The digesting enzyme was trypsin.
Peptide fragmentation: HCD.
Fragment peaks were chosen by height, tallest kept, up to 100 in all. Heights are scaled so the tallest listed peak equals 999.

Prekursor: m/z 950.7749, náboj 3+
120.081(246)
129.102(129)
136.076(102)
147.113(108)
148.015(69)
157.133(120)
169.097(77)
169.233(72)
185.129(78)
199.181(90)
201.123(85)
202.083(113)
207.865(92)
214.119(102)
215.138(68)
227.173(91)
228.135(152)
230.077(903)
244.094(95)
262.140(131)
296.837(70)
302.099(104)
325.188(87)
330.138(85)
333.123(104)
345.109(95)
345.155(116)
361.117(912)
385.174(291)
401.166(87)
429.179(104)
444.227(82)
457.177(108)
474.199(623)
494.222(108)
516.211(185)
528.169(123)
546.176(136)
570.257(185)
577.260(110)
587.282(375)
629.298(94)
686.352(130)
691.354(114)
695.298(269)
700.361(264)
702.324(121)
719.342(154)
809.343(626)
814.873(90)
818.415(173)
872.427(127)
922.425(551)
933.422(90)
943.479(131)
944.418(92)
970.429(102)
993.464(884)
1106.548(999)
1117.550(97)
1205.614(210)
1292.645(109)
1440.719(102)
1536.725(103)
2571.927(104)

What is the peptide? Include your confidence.
DNMLLVDDAINDDNSVIAINSNTMDK (near certain)

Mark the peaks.
147.113,y1
262.140,y2
494.222,y4
695.298,y6
809.343,y7
922.425,y8
993.464,y9
1106.548,y10
1205.614,y11
1292.645,y12
230.077,b2
361.117,b3
474.199,b4
587.282,b5
686.352,b6
129.102,y1-H2O
457.177,b4-NH3
570.257,b5-NH3
202.083,a2
333.123,a3
157.133,internal-AI-CO
185.129,internal-AI
199.181,internal-LL-CO
227.173,internal-LL
228.135,internal-IN
302.099,internal-DDA
401.166,internal-VDDA

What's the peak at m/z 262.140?
m/z 262.140 is due to y2, that is, the last 2 residues (DK), charge 1+.

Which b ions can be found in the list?
b2, b3, b4, b5 and b6.

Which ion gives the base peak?
Ion: y10. m/z: 1106.548. Corresponds to the last 10 residues (IAINSNTMDK), charge 1+.